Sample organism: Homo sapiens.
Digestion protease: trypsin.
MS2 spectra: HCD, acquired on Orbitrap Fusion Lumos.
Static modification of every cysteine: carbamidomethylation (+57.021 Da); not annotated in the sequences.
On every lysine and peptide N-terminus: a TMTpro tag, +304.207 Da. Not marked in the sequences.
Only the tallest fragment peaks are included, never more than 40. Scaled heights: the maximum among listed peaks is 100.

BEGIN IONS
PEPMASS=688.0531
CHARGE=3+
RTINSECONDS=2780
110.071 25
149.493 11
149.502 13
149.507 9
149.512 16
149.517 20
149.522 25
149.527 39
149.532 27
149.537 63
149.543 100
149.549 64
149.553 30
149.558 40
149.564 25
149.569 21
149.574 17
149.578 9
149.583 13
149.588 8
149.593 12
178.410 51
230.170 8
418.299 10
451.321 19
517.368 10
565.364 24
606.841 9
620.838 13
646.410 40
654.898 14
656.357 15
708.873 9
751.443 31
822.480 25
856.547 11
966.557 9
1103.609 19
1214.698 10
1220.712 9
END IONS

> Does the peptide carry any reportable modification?
No modifications to list.

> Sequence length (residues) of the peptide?
12 residues.

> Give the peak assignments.
646.41: b3, 751.44: y3, 822.48: y4, 110.07: imm. H, 565.36: y2, 1103.61: b7, 451.32: y1, 656.36: b9^2+, 620.84: b8^2+, 856.55: b5, 418.30: b1, 517.37: b2, 708.87: y9^2+

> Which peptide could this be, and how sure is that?
LVEPISCHAWNK
How sure: confident, 99%

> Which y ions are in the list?
y1, y2, y3, y4 and y9.

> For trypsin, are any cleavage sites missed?
Count: 0.

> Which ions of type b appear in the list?
b1, b2, b3, b5, b7, b8 and b9.